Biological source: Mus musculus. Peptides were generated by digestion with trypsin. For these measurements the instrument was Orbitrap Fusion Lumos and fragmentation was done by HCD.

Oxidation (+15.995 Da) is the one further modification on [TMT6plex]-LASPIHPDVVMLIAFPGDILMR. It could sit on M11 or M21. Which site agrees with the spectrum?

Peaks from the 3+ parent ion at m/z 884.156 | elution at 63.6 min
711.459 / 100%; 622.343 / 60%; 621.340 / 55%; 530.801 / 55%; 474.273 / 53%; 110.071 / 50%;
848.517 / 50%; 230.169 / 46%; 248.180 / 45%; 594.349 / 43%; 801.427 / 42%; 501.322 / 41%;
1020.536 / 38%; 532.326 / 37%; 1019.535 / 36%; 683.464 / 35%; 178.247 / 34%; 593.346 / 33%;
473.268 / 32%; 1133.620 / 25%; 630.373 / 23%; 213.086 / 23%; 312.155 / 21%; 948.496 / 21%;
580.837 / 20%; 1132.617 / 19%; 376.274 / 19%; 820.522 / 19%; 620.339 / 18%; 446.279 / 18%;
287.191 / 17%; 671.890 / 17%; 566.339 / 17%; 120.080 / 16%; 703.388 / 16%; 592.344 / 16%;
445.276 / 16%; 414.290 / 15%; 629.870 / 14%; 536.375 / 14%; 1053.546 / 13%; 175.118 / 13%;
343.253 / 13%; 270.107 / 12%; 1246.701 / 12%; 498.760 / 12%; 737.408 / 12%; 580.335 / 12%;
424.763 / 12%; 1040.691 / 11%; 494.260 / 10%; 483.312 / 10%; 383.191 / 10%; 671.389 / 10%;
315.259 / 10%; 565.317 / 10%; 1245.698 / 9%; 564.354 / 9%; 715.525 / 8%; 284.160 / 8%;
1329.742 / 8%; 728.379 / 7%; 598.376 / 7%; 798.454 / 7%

y(4) at 532.326, y(7) at 801.427 and y(9) at 1019.535 can be matched with the modification on M11, but not with it on M21. The site is M11, and the peptide is written [TMT6plex]-LASPIHPDVVM[Oxidation]LIAFPGDILMR.

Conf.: secure, 99%
Peak labels: 711.459 (b(5)); 530.801 (b(8)²⁺); 110.071 (imm(H)); 848.517 (b(6)); 230.169 (whole tag); 801.427 (y(7)); 501.322 (b(3)); 1020.536 (y(9) isotope); 532.326 (y(4)); 1019.535 (y(9)); 683.464 (a(5)); 1133.620 (y(10) isotope); 213.086 (int(PD)); 312.155 (int(PDV)); 948.496 (y(8)); 1132.617 (y(10)); 820.522 (a(6)); 120.080 (imm(F)); 703.388 (b(11)²⁺); 445.276 (int(LIAF)); 414.290 (b(2)); 629.870 (b(10)²⁺); 175.118 (y(1)); 343.253 (b(1)); 270.107 (int(PGD)); 1246.701 (y(11) isotope); 580.335 (b(9)²⁺); 424.763 (b(6)²⁺); 483.312 (b(3)-H2O); 383.191 (int(PGDI)); 315.259 (a(1)); 1245.698 (y(11)); 598.376 (b(4))